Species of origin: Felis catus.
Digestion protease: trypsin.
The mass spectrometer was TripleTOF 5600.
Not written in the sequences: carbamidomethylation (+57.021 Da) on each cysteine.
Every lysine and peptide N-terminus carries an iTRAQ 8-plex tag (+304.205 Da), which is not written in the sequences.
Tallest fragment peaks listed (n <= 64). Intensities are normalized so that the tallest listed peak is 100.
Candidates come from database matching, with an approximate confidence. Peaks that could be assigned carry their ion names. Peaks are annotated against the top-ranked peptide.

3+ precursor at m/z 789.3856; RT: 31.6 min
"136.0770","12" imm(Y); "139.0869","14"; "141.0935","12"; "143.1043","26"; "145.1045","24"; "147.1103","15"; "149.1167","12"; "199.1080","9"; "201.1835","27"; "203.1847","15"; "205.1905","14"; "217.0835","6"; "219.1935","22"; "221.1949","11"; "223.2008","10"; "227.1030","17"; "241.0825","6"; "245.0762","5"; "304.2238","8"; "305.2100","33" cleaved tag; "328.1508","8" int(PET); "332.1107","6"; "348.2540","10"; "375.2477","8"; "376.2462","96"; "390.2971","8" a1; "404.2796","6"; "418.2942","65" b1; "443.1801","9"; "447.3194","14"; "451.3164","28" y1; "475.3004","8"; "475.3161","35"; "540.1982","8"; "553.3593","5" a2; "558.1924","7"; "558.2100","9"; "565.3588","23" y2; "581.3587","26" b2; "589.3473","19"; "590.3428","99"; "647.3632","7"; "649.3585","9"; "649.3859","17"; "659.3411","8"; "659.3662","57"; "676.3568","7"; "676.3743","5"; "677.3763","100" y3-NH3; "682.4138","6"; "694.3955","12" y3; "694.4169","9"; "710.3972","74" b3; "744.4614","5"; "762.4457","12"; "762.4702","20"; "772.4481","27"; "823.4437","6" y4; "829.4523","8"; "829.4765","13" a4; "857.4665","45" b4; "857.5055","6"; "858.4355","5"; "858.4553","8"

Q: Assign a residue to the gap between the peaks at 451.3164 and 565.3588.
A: The step is 114.0424; asparagine (N) has residue mass 114.0429 and matches it.

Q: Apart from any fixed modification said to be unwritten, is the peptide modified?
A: No reportable modification.

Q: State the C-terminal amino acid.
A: That is lysine (K).

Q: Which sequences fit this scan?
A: IYEFPETDDEEENK
Conf.: confident, 99%

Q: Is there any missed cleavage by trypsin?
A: No site was missed.

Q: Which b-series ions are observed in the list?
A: b1, b2, b3 and b4.

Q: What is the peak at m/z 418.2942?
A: m/z 418.2942, ion b1, the first residue (I), charge 1+.

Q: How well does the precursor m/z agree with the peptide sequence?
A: The error is -3.1 ppm, given a calculated m/z of 789.3880.